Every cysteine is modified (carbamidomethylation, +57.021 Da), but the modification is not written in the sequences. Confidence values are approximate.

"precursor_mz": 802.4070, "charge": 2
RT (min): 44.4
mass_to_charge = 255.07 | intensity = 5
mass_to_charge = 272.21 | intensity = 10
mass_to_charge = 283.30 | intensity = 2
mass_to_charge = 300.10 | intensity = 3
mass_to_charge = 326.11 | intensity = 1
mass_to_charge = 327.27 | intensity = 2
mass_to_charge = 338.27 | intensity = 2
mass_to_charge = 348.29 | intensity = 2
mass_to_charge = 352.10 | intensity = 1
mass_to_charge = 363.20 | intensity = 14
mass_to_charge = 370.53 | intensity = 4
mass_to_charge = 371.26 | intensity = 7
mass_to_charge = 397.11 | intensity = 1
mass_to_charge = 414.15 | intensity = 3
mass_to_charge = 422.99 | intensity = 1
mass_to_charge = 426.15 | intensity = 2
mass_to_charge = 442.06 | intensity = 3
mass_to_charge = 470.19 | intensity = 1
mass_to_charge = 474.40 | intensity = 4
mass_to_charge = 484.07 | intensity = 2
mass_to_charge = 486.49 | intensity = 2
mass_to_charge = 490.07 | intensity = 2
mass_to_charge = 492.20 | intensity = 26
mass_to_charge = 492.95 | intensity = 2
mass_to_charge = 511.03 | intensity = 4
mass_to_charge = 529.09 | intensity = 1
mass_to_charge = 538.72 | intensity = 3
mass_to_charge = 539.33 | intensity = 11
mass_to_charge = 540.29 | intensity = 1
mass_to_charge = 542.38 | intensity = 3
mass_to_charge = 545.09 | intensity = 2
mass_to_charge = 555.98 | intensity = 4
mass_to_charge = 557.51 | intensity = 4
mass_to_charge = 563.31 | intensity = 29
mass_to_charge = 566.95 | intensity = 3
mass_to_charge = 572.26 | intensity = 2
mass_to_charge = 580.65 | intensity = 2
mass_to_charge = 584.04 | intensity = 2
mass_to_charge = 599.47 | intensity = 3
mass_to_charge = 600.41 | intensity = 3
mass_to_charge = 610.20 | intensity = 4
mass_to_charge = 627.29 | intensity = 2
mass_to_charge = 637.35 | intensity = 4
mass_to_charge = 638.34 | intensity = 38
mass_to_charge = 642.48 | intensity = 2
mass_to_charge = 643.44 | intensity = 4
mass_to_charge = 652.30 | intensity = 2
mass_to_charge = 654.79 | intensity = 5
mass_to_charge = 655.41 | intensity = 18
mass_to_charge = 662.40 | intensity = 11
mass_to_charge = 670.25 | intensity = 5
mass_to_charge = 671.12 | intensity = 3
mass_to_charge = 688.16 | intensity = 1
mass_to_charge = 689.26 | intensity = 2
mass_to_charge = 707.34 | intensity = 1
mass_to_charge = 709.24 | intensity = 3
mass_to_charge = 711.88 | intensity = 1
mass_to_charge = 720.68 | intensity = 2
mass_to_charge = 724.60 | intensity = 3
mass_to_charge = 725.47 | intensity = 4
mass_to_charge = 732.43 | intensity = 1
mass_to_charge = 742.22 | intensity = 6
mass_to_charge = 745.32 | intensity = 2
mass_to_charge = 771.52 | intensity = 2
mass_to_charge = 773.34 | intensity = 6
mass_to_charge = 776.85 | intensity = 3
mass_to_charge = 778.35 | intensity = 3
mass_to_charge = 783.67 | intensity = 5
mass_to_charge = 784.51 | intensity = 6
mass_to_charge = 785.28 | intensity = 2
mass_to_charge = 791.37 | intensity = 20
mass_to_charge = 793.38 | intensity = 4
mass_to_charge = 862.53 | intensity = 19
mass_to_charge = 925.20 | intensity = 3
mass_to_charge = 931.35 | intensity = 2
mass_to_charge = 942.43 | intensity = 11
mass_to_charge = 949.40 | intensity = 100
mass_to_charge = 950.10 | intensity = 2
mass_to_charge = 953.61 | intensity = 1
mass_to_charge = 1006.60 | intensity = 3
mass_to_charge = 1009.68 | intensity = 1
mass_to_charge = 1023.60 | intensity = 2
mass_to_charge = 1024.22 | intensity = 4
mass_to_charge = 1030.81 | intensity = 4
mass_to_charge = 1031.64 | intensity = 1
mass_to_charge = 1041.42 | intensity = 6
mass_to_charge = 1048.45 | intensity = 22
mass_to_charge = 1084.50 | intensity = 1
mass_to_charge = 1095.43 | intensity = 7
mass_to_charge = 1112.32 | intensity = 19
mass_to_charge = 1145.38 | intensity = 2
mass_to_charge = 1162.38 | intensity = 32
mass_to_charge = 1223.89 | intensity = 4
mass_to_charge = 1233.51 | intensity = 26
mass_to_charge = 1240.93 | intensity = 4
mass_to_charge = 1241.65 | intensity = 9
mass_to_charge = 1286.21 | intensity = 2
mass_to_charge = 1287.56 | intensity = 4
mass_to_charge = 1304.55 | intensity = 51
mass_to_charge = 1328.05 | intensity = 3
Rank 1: WLAANVSAEVAESTR
Estimated confidence: 99%
Mods: none
Molecular formula: C69H110N20O24
Calculated monoisotopic mass: 1602.8002 Da
Mass error: -0.5 ppm
Cleavages seen: 11 of 14
Observed mass: 1602.799 Da
Residues whose order the peaks leave open: W1-L2, S13-R15
Labelled peaks: 272.21 a2; 300.10 b2; 363.20 y3; 371.26 b3; 414.15 a4; 442.06 b4; 492.20 y4; 539.33 b5-NH3; 540.29 b5-NH3+i; 563.31 y5; 627.29 a6; 637.35 b6-H2O; 638.34 b6-NH3; 655.41 b6; 662.40 y6; 725.47 b7-NH3; 742.22 b7; 773.34 y7-H2O; 791.37 y7; 862.53 y8; 942.43 b9; 949.40 y9; 1041.42 b10; 1048.45 y10; 1095.43 b11-NH3; 1112.32 b11; 1162.38 y11; 1233.51 y12; 1241.65 b12; 1287.56 y13-NH3; 1304.55 y13

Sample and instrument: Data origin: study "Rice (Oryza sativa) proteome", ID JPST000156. Species sampled: Oryza sativa. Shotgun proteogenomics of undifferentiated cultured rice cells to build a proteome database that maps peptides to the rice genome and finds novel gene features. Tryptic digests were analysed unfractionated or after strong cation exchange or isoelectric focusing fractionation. Sample details: material: undifferentiated cultured cells; extract: tryptic digest; fraction: SCX flow-through. Proteolytic enzyme: trypsin. The measurements used LTQ Orbitrap as the mass spectrometer and CID for fragmentation. MS2 resolution: low (0.5 m/z tolerance).